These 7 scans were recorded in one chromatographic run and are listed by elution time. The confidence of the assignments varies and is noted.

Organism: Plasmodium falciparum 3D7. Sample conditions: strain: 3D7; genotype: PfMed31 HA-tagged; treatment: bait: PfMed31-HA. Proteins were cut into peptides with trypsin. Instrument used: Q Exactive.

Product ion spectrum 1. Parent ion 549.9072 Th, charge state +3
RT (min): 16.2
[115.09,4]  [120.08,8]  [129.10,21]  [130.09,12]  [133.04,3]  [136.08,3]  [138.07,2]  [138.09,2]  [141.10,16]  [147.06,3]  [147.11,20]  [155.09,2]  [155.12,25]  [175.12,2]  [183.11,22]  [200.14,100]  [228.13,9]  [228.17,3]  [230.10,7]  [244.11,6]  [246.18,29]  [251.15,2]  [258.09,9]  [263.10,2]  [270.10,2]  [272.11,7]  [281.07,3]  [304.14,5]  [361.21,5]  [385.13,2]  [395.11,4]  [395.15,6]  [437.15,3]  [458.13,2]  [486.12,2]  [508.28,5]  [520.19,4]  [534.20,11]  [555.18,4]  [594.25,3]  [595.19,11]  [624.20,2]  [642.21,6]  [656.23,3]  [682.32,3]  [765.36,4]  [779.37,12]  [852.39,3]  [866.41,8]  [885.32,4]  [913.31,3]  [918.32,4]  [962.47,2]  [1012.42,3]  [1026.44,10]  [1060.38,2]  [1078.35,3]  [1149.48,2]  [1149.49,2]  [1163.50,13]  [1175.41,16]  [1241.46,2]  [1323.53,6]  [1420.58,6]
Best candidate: NIPC(cam)HC(cam)SPC(pam)FDVK, 90%
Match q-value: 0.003
Fragment assignments:
120.08 immonium F
129.10 y1-H2O+
130.09 y1-NH3+
133.04 immonium C(cam)
147.11 y1+
200.14 a2+
228.13 b2+
228.17 y2-H2O+
230.10 internal-PC(cam)-CO
244.11 internal-PC(pam)-CO
246.18 y2+
258.09 internal-PC(cam)
263.10 internal-FD
272.11 internal-PC(pam)
361.21 y3+
385.13 internal-HC(cam)S
395.15 internal-PC(cam)H
437.15 internal-C(pam)FD
458.13 internal-C(cam)HC(cam)
508.28 y4+
534.20 internal-PC(pam)FD
555.18 internal-PC(cam)HC(cam)
642.21 internal-PC(cam)HC(cam)S
682.32 y5+
779.37 y6+
866.41 y7+
1026.44 y8+
1163.50 y9+
1323.53 y10+
1420.58 y11+

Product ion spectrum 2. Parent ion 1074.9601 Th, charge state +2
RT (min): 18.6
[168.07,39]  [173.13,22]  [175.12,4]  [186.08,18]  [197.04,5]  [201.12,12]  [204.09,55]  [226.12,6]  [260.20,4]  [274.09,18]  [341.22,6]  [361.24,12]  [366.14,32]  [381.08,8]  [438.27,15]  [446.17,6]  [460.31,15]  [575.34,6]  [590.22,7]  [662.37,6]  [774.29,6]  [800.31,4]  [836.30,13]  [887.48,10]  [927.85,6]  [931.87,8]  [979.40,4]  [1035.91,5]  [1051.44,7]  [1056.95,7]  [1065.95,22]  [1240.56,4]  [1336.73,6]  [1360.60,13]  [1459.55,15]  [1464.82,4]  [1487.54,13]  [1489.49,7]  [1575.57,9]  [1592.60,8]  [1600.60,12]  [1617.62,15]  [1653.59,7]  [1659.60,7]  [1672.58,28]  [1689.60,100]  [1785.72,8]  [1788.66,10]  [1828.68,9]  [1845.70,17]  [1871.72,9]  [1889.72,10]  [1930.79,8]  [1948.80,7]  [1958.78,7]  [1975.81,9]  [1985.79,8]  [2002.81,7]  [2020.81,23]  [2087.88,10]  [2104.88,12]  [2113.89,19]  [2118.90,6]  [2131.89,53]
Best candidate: SLYGNNNNNNAGSESDVTLK with a calcium ion in place of two protons (+37.947 Da); the site is not settled, 40%
Fragment assignments:
173.13 a2+
201.12 b2+
260.20 y2+
361.24 y3+
460.31 y4+
575.34 y5+
662.37 y6+
1065.95 precursor-H2O++
1459.55 a14+
1487.54 b14+
1672.58 b16-NH3+
1689.60 b16+
1785.72 y17+
1788.66 b17+
1871.72 b18-H2O+
1889.72 b18+
1930.79 y18-H2O+
1948.80 y18+
1985.79 b19-NH3+
2002.81 b19+

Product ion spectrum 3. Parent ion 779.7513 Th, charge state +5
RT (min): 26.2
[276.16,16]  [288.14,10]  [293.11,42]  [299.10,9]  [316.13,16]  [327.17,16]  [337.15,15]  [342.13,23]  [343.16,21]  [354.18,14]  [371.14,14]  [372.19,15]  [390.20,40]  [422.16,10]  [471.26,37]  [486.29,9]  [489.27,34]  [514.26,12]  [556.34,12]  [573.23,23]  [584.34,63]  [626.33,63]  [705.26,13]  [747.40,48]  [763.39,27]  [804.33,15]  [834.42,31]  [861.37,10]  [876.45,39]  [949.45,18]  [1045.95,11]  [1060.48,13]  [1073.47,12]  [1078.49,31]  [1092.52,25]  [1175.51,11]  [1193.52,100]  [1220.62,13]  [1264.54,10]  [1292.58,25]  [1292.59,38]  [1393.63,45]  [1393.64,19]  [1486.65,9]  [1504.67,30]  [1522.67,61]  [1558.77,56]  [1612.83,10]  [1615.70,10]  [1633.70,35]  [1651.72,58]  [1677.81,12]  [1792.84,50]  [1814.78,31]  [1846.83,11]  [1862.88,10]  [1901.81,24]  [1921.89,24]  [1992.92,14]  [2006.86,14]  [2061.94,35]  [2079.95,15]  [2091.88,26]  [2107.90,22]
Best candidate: KQDVLYETDKPQTMDEASYEETVDEDAHHVNEK at M+1, 99%
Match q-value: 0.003
Fragment assignments:
276.16 y2+
293.11 internal-YE
327.17 internal-PQT
343.16 internal-QDV
354.18 b3-H2O+
372.19 b3+
390.20 y3+
422.16 internal-YEE
471.26 b4+
489.27 y4+
556.34 a5+
573.23 internal-PQTMD
584.34 b5+
626.33 y5+
747.40 b6+
763.39 y6+
834.42 y7+
876.45 b7+
949.45 y8+
1060.48 y9-H2O+
1078.49 y9+
1092.52 b9+
1175.51 y10-H2O+
1193.52 y10+
1220.62 b10+
1292.58 b22-H2O++
1292.59 y11+
1393.63 y12+
1504.67 y13-H2O+
1522.67 y13+
1633.70 y14-H2O+
1651.72 y14+
1677.81 b14+
1792.84 b15+
1814.78 y15+
1901.81 y16+
1921.89 b16+
1992.92 b17+
2061.94 b18-H2O+
2079.95 b18+

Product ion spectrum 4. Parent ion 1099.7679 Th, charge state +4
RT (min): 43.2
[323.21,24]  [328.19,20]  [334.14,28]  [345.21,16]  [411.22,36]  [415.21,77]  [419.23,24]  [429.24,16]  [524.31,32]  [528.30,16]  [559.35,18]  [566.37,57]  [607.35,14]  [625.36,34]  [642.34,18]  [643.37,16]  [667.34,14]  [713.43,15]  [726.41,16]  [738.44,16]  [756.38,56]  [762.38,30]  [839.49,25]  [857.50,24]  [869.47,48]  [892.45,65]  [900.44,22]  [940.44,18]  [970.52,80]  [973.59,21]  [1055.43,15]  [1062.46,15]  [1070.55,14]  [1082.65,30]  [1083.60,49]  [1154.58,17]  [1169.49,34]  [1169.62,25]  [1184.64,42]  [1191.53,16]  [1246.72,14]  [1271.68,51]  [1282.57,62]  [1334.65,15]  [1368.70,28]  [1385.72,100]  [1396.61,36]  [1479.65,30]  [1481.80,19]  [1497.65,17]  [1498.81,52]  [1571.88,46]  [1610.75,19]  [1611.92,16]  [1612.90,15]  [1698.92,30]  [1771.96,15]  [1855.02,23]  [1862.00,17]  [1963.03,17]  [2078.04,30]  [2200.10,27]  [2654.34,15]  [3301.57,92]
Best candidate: TSTQNEEQHNINTINEN(deam)GNMYTYSLINSTLTLNNIHMK, 55% / TSTQNEEQHNINTINENGNMYTYSLINSTLTLNNIHMK at M+1, 15% / TSTQNEEQHNINTINENGN(deam)MYTYSLINSTLTLNNIHMK, 10% / TSTQNEEQHNINTIN(deam)ENGNMYTYSLINSTLTLNNIHMK, 5%
The extra dalton could be deamidation or an isotope peak.
Fragment assignments (first sequence):
415.21 y3+
528.30 y4+
642.34 y5+
756.38 y6+
869.47 y7+
970.52 y8+
1055.43 b9+
1083.60 y9+
1169.49 b10+
1184.64 y10+
1271.68 y11+
1282.57 b11+
1368.70 y12-NH3+
1385.72 y12+
1396.61 b12+
1479.65 b13-H2O+
1497.65 b13+
1498.81 y13+
1610.75 b14+
1698.92 y15+
1862.00 y16+
1963.03 y17+

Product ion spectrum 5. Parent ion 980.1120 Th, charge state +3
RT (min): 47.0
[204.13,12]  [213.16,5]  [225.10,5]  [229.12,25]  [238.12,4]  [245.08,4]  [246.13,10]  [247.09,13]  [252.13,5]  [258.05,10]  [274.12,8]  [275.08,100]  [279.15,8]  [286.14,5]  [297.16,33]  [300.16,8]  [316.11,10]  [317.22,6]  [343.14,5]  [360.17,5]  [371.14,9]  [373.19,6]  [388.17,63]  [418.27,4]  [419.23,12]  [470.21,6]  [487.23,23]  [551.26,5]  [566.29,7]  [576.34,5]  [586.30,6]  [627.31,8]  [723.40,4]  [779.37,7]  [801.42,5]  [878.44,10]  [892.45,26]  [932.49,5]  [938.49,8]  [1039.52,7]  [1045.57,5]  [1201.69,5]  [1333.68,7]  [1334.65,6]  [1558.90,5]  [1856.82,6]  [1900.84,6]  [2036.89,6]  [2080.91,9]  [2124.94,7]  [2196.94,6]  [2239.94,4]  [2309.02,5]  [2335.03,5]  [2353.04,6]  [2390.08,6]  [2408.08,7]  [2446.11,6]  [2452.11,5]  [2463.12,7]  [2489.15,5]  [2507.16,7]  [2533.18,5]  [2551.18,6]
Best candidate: NC(cam)IVVIDSHPFTTWYENTFGTTLGK plus a calcium ion in place of two protons (+37.947 Da), site not determined, 90%
Fragment assignments:
204.13 y2+
213.16 internal-IV
225.10 internal-SH
229.12 internal-ID
246.13 internal-C(cam)I-CO
247.09 a2+
258.05 b2-NH3+
274.12 internal-C(cam)I
275.08 b2+
317.22 y3+
360.17 a3+
371.14 b3-NH3+
373.19 internal-C(cam)IV
388.17 b3+
418.27 y4+
470.21 b4-NH3+
487.23 b4+
576.34 y6+
586.30 b5+
723.40 y7+
938.49 y9+
1900.84 y16+
2124.94 y18+
2335.03 y20-H2O+
2353.04 y20+
2452.11 y21+
2533.18 y22-H2O+
2551.18 y22+

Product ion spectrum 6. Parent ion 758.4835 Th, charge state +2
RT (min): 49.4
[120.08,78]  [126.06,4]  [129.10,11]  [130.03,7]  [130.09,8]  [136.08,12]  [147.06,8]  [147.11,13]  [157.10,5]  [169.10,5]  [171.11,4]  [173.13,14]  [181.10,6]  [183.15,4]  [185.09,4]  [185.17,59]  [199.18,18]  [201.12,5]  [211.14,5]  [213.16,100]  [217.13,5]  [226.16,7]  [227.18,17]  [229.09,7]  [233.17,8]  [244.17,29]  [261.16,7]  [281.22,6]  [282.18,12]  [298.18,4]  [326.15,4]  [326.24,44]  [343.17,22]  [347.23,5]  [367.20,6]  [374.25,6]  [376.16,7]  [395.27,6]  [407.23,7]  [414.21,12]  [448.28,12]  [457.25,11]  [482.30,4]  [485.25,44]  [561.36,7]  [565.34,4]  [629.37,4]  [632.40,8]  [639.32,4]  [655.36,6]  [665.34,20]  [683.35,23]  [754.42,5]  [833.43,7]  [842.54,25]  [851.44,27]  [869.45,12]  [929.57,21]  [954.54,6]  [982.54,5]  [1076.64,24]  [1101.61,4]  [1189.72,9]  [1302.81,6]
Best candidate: IVLLFSPLALTSIK at M+1, 99%
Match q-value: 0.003
Fragment assignments:
120.08 immonium F
129.10 y1-H2O+
130.09 y1-NH3+
147.11 y1+
157.10 internal-SP-CO
173.13 internal-SI-CO
183.15 internal-PL-CO
185.09 internal-SP
185.17 a2+
199.18 internal-LL-CO
201.12 internal-SI
211.14 internal-PL
213.16 b2+
227.18 internal-LL
233.17 internal-LF-CO
261.16 internal-LF
282.18 internal-PLA
298.18 internal-SPL
326.24 b3+
347.23 y3+
374.25 internal-LLF
395.27 internal-PLAL
448.28 y4+
561.36 y5+
632.40 y6+
842.54 y8+
929.57 y9+
1076.64 y10+
1189.72 y11+
1302.81 y12+

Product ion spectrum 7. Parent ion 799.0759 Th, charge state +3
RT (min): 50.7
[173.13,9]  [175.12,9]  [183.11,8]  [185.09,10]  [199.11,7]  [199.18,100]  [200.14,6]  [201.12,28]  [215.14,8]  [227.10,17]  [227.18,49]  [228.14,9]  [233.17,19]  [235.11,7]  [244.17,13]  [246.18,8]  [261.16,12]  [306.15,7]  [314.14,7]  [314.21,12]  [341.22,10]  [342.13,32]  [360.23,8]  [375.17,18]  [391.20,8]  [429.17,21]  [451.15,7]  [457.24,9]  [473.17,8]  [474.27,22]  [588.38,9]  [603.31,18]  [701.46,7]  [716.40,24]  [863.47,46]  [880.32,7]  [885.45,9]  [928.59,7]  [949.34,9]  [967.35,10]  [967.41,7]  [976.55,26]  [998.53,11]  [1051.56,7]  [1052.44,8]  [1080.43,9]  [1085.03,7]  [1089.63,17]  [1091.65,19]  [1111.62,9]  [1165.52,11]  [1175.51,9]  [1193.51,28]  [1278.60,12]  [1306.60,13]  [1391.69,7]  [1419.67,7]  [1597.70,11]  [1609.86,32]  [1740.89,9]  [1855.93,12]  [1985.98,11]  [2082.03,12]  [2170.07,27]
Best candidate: unassigned